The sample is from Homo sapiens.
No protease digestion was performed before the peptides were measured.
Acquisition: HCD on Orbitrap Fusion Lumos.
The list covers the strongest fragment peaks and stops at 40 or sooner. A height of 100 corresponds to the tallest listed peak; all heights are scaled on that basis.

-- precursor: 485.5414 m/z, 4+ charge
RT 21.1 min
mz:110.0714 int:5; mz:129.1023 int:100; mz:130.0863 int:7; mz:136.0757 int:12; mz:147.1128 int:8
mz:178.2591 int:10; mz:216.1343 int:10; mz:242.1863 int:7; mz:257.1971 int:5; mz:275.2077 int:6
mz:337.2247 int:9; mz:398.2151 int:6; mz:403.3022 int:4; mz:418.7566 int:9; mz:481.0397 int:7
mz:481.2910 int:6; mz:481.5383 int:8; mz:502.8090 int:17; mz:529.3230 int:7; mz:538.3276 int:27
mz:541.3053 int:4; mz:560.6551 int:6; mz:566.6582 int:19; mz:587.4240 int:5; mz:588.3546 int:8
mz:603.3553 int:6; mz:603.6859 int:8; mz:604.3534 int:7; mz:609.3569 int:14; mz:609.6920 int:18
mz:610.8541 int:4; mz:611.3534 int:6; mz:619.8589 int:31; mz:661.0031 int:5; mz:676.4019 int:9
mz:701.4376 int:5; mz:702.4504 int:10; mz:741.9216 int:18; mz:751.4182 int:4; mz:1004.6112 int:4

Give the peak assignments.
129.1023 y1-H2O; 130.0863 y1-NH3; 136.0757 imm Y; 147.1128 y1; 216.1343 internal KS; 242.1863 b2; 257.1971 y2-H2O; 275.2077 y2; 403.3022 y3; 481.0397 parent-H2O++++; 481.2910 parent-H2O++++ isotope; 481.5383 parent-H2O++++ 2nd isotope; 502.8090 y9++; 529.3230 y10-H2O++; 538.3276 y10++; 566.6582 y15+++; 587.4240 y5; 588.3546 b5; 609.3569 y16+++; 609.6920 y16+++ isotope; 610.8541 y11-H2O++; 611.3534 y11-H2O++ isotope; 619.8589 y11++; 676.4019 y12++; 701.4376 b6; 702.4504 y6; 741.9216 y13++; 1004.6112 y9

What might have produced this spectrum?
#1 LKSKMIYASSKDAIKKK	0.99

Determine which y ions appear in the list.
y1, y2, y3, y5, y6, y9, y10, y11, y12, y13, y15 and y16.

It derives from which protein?
Cofilin-1 (CFL1, P23528), residues 111 to 127; it is shared, with other genes numbering 2.